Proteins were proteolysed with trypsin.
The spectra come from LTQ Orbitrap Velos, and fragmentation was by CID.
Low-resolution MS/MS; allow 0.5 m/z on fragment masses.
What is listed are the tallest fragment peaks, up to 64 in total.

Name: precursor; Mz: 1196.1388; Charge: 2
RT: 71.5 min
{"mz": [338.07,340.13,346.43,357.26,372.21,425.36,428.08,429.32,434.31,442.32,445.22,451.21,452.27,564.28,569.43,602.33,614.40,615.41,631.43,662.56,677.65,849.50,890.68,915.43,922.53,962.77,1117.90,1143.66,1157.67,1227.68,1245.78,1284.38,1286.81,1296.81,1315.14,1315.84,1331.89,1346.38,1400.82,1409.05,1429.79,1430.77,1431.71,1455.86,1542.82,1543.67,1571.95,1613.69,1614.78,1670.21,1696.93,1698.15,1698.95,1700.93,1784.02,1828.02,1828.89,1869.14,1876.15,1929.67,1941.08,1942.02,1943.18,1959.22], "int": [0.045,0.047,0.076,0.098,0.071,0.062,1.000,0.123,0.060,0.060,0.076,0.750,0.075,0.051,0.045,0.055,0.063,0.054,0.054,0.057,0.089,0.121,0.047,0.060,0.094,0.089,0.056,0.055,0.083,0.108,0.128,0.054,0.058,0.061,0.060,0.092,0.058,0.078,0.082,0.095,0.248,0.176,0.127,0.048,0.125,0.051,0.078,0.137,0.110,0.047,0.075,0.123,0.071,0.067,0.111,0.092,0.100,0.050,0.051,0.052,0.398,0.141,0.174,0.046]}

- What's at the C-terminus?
  Lysine, K.

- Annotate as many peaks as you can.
  357.26: b4, 428.08: b5, 434.31: y1-NH3, 451.21: y1, 452.27: y1 13C, 564.28: y2, 614.40: b7, 677.65: y3, 849.50: y5, 915.43: a10, 962.77: y6, 1227.68: b12, 1286.81: a13, 1296.81: b13-H2O, 1429.79: b14, 1430.77: b14 13C, 1542.82: b15, 1543.67: b15 13C, 1613.69: b16, 1614.78: b16 13C, 1696.93: b17-H2O, 1828.02: b18, 1828.89: b18 13C, 1876.15: y14-NH3, 1941.08: b19, 1942.02: b19 13C

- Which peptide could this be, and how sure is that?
  [Acetyl]-AEGGAADLDTQRSDIATLLK[iTRAQ8plex] (near certain, 99%)

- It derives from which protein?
  Ubiquitin carboxyl-terminal hydrolase 15 (Usp15, Q9R085, Rattus norvegicus), residues 2 to 21.